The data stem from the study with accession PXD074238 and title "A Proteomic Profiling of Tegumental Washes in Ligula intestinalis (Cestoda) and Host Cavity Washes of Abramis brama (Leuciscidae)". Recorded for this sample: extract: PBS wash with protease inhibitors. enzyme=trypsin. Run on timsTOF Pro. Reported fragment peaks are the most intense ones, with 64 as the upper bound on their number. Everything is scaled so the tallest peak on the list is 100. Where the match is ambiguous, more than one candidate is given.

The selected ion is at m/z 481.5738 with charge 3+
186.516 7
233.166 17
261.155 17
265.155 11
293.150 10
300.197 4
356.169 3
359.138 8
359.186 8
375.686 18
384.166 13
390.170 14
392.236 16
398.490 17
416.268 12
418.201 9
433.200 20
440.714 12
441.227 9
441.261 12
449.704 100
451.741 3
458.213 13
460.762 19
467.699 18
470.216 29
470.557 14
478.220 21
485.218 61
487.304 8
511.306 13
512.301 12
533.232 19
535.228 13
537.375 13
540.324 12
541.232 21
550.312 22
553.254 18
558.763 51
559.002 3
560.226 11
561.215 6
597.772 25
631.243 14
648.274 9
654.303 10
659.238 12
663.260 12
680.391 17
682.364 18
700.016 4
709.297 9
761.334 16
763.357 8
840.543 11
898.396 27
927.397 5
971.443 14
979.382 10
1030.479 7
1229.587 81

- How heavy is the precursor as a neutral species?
  1441.700 Da, obtained as 3 × (m/z − 1.00728).

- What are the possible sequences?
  {"NVLFAHLDDNER": "99%"}

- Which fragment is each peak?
  y7++ (449.704) | y10 (1229.587) | y8++ (485.218) | y9++ (558.763) | y7 (898.396) | y4 (533.232) | b6 (682.364) | y6 (761.334) | y5-NH3 (631.243) | y3 (418.201) | internal FAH (356.169)

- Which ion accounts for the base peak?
  Identity of m/z 449.704: y7++ - the last 7 residues (HLDDNER), charge 2+.

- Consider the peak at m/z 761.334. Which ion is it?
  The annotation at m/z 761.334 is y6, which stands for the last 6 residues (LDDNER), charge 1+.

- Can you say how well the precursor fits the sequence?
  The m/z should be 481.5723 in theory, so the error is +3.2 ppm.